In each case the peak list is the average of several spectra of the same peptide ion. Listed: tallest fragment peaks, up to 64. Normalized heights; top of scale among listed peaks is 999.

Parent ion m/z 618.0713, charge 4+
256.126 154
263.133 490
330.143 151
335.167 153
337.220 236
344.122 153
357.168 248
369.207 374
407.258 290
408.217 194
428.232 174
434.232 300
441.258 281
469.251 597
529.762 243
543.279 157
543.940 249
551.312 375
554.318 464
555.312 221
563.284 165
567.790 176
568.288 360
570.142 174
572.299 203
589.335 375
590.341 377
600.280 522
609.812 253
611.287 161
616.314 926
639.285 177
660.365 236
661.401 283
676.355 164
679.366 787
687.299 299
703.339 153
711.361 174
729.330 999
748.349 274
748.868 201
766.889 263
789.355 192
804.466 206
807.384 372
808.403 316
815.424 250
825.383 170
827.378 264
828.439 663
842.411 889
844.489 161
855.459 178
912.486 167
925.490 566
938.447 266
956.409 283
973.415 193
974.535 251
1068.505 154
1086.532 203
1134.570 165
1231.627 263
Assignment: AIHFMELPGEIPNSELHFFIK
P(correct): 99%
Lower-ranked matches: none found
PTMs: none
Peak assignments: 407.26 -> y3; 408.22 -> FFI internal; 441.26 -> a4; 469.25 -> b4; 543.28 -> y14+++; 554.32 -> y4; 555.31 -> y4 isotope; 567.79 -> y9++; 572.30 -> a5; 600.28 -> b5; 616.31 -> y10++; 729.33 -> b6; 804.47 -> y6; 842.41 -> b7; 1134.57 -> y9; 1231.63 -> y10

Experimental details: The sample under study is from Zea mays. Fragmented by CID.